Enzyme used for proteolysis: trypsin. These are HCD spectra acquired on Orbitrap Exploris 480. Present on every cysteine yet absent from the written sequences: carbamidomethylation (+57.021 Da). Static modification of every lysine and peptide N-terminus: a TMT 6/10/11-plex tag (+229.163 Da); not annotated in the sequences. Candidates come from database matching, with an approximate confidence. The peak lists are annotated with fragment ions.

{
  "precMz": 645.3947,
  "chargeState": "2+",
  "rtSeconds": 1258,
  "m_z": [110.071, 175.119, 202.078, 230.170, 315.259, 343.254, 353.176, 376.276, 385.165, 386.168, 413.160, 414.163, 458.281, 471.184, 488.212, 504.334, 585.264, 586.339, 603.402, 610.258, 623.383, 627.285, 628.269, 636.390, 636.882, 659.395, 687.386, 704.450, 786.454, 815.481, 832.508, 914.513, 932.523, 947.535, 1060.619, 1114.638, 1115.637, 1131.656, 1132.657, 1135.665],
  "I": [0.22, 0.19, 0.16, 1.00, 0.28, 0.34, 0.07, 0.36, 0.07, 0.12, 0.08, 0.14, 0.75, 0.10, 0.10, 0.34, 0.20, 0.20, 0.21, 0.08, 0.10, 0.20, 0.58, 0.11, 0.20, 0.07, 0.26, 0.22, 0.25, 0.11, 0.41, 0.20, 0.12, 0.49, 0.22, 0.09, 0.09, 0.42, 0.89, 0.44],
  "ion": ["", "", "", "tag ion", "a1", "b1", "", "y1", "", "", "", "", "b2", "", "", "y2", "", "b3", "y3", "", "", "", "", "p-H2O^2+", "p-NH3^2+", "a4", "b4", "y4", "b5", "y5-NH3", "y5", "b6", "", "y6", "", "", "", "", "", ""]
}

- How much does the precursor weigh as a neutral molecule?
  Result 1288.775 Da; calc: (m/z − 1.00728) × 2.

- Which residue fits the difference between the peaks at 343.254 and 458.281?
  Between the peaks lies a gap of 115.027, matching aspartate (D), for which the residue mass is 115.027.

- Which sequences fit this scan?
  IDQTVQK (confident)

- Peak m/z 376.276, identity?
  The ion observed at m/z 376.276 is y1. It represents the last residue (K), charge 1+.

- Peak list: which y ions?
  y1, y2, y3, y4, y5 and y6.